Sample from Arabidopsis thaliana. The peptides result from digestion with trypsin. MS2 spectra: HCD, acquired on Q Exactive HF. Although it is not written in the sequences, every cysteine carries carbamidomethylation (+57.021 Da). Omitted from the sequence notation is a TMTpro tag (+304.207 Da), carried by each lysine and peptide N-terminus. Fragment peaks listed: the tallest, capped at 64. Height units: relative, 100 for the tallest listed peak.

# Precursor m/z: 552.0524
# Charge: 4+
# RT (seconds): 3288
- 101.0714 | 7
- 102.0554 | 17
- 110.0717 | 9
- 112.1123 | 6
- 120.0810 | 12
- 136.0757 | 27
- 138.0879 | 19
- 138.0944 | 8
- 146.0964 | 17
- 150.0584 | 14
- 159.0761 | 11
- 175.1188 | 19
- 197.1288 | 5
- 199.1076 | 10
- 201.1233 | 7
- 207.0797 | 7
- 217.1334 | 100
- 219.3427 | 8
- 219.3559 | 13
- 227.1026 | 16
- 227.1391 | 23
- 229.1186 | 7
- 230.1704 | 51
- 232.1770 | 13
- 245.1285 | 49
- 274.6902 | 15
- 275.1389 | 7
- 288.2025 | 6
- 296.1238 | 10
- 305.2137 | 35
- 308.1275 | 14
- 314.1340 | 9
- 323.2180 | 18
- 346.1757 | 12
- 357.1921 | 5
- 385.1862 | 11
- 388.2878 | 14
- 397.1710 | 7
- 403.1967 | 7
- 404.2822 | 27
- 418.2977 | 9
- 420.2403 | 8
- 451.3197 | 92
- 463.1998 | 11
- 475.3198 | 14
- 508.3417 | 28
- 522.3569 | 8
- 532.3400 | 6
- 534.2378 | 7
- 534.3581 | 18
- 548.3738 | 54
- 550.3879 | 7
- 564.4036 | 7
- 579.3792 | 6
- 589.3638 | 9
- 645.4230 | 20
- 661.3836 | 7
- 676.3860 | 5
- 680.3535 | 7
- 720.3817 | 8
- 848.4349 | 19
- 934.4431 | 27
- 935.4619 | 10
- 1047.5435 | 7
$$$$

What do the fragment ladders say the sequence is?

Precursor at m/z 552.0524 and 4+, hence neutral mass 2204.180 Da.

y-ion series, C-terminus onward, starting at 19.018 (water plus a proton):
y1 451.3197: +432.3019 = K(+304.21)
y2 548.3738: +97.0541 = P
y3 645.4230: +97.0492 = P
End of the y ladder to MH+: 1559.76 = a stretch of undetermined residues

b series, N-terminal residue first, counted from a proton (1.007):
b1 404.2822: +403.2749 = V with the terminal +304.21
b2 475.3198: +71.0376 = A
b3 589.3638: +114.0440 = N
b? 934.4431: +345.0793 = a stretch of undetermined residues

The complement of y 645.4230 lies 626.33 from b 934.4431: a stretch of undetermined residues

Combined: VAN[345.0793][626.33]PPK. These steps give only the mass of each gap.

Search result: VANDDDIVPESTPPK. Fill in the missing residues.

345.0793: DDD, 345.081 by calculation
626.33: IVPEST, 626.328 by calculation
Calculated mass 2204.182 Da; observed 2204.180 Da.

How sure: confident, 99%
Assignments:
451.3197 y1
548.3738 y2
274.6902 y2²⁺
645.4230 y3
323.2180 y3²⁺
404.2822 b1
475.3198 b2
589.3638 b3
934.4431 b6
296.1238 int(PES-H2O)
314.1340 int(PES)
102.0554 Imm-E
305.2137 whole tag